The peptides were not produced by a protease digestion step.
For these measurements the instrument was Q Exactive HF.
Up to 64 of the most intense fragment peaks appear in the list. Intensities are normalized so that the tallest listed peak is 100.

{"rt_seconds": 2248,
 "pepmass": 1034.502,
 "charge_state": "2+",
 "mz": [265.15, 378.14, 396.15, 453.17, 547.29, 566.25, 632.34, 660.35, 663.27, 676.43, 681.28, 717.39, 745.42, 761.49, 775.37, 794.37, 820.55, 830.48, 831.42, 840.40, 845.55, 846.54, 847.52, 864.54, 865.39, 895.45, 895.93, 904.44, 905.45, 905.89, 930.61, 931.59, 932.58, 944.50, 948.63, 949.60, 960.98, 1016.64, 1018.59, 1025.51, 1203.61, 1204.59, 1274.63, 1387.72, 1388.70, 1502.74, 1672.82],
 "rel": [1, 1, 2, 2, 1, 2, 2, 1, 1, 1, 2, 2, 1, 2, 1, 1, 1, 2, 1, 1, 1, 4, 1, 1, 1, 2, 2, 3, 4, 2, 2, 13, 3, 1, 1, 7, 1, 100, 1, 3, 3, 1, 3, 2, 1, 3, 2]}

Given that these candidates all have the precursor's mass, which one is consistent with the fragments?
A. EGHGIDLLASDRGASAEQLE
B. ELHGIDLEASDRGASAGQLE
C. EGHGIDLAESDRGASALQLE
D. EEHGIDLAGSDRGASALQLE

Candidate D. Matches among the b and y ions: 3 for A, 3 for B, 5 for C and 17 for D.

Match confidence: 99%
Peak labels: 660.35 y6, 944.50 y9, 1203.61 y12, 1274.63 y13, 1387.72 y14, 1502.74 y15, 1672.82 y17, 905.45 y18²⁺, 396.15 b3, 453.17 b4, 566.25 b5, 681.28 b6, 794.37 b7, 865.39 b8, 840.40 b17²⁺, 904.44 b18²⁺, 960.98 b19²⁺, 378.14 b3-H2O, 663.27 b6-H2O, 895.93 b18-NH3²⁺, 1025.51 precursor-H2O²⁺